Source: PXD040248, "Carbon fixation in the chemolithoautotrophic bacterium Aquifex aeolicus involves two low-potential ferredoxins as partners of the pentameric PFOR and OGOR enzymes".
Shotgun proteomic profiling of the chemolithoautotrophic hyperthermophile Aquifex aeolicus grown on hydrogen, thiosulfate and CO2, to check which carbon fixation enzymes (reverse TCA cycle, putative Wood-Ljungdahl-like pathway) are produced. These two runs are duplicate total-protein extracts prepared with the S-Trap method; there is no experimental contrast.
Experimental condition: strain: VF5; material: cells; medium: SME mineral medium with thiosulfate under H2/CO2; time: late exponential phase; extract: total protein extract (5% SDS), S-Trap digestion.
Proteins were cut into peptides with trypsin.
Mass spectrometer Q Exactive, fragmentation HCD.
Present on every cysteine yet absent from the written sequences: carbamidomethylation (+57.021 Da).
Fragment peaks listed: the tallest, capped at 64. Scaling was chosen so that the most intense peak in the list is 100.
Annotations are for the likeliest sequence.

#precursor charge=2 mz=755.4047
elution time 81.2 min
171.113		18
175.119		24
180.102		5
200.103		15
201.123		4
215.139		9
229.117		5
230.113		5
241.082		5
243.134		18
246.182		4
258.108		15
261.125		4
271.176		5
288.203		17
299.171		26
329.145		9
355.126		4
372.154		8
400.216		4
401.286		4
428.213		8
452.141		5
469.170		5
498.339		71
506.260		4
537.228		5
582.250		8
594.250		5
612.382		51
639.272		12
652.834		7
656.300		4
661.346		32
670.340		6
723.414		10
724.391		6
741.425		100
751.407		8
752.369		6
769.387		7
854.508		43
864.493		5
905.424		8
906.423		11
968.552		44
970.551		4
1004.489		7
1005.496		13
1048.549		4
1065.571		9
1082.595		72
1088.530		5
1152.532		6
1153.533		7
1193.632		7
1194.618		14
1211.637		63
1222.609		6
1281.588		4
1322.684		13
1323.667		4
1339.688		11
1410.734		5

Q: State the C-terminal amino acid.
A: It is arginine (R).

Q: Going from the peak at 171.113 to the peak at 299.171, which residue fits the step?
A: The gap equals 128.058 and corresponds to glutamine (Q), which has a residue mass of 128.059.

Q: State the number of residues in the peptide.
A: Residue count: 13.

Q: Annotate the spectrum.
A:
m/z 171.113: b2
m/z 175.119: y1
m/z 200.103: int AQ
m/z 215.139: int IE-CO
m/z 230.113: int QE-CO
m/z 243.134: int IE
m/z 258.108: int QE
m/z 271.176: a3
m/z 288.203: y2
m/z 299.171: b3
m/z 329.145: int AQE
m/z 372.154: int QEN
m/z 400.216: a4
m/z 401.286: y3
m/z 428.213: b4
m/z 498.339: y4
m/z 612.382: y5
m/z 639.272: b6-NH3
m/z 656.300: b6
m/z 661.346: y11-H2O++
m/z 723.414: y6-H2O
m/z 724.391: y6-NH3
m/z 741.425: y6
m/z 769.387: b7
m/z 854.508: y7
m/z 968.552: y8
m/z 1065.571: y9-NH3
m/z 1082.595: y9
m/z 1193.632: y10-H2O
m/z 1194.618: y10-NH3
m/z 1211.637: y10
m/z 1222.609: b11
m/z 1339.688: y11
m/z 1410.734: y12

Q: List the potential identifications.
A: VAQENNIENPILR 99%

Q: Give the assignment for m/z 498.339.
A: m/z 498.339 = y4; the last 4 residues (PILR), charge 1+.

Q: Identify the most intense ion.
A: m/z 741.425 is labelled y6, which refers to the last 6 residues (ENPILR), charge 1+.